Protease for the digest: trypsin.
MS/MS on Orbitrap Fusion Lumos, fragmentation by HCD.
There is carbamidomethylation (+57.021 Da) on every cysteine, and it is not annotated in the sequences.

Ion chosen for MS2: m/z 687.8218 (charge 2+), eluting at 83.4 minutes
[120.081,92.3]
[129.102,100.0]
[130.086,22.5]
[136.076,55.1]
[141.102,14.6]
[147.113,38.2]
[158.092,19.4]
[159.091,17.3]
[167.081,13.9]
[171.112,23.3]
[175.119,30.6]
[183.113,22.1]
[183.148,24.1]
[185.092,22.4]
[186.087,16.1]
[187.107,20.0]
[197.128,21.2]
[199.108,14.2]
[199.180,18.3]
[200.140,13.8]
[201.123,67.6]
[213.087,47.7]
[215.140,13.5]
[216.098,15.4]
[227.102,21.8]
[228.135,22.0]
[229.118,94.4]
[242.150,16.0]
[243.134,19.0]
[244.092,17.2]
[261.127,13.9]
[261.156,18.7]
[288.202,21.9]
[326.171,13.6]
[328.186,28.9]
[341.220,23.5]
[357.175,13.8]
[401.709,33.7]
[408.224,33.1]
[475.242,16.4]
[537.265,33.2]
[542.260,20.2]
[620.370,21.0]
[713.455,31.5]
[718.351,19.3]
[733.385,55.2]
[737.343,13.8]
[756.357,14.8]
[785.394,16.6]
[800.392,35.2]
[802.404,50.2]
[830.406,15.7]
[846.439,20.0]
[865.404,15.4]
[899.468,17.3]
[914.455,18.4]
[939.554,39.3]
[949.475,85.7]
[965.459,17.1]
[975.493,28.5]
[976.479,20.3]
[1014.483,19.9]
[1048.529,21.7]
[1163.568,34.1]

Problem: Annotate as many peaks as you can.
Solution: 120.081 immonium F | 129.102 y1-H2O | 130.086 y1-NH3 | 147.113 y1 | 201.123 a2 | 229.118 b2 | 261.156 y2 | 326.171 internal PVE | 328.186 b3 | 401.709 y7-H3PO4(2+) | 408.224 y3 | 475.242 y8-H3PO4(2+) | 537.265 y4 | 733.385 y6 | 802.404 y7-H3PO4 | 949.475 y8-H3PO4 | 1163.568 y10-H3PO4

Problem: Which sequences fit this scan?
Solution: IDVFS(+79.97)PVEFNK
Posterior probability: 0.99

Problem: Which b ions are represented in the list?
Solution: b2 and b3.

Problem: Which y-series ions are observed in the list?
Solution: y1, y2, y3, y4 and y6.

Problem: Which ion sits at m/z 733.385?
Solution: m/z 733.385 is y6: the last 6 residues (PVEFNK), charge 1+.

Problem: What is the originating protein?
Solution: Vacuolar protein sorting-associated protein 51 homolog (Vps51, Q3UVL4), residues 686 to 696.